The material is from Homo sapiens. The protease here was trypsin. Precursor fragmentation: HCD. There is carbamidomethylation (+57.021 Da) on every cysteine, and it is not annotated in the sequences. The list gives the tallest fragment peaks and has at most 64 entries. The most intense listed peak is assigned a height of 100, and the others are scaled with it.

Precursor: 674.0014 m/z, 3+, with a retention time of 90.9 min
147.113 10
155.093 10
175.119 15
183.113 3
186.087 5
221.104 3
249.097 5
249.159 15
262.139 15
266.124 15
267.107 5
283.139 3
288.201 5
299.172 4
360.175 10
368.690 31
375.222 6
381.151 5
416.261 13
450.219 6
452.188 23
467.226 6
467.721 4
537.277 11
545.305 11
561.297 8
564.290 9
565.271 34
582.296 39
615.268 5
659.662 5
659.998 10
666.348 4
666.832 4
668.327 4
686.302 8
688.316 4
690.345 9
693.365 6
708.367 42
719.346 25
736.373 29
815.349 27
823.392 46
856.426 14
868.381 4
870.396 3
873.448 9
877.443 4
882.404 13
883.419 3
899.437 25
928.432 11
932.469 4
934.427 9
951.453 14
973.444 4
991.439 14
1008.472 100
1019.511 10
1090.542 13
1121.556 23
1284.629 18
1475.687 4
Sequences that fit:
1. HENAIK[+43.0058]YLGQDYEQLR, probability 99%
Modifications: carbamylation on K6 | Cleavages seen: 14 of 15 | Species: Homo sapiens | Residues whose order the peaks leave open: H1-E2
Explained peaks:
175.119  y1
288.201  y2
416.261  y3
545.305  y4
708.367  y5
823.392  y6
951.453  y7
1008.472  y8
1121.556  y9
1284.629  y10
877.443  y14++
267.107  b2
381.151  b3
452.188  b4
565.271  b5
283.139  b5++
736.373  b6
368.690  b6++
899.437  b7
450.219  b7++
1475.687  b12
934.427  y7-NH3
467.226  y7-H2O++
467.721  y7-NH3++
991.439  y8-NH3
249.097  b2-H2O
719.346  b6-NH3
360.175  b6-NH3++
882.404  b7-NH3
537.277  a5
668.327  precursor-NH3+++
186.087  int. NA
299.172  int. NAI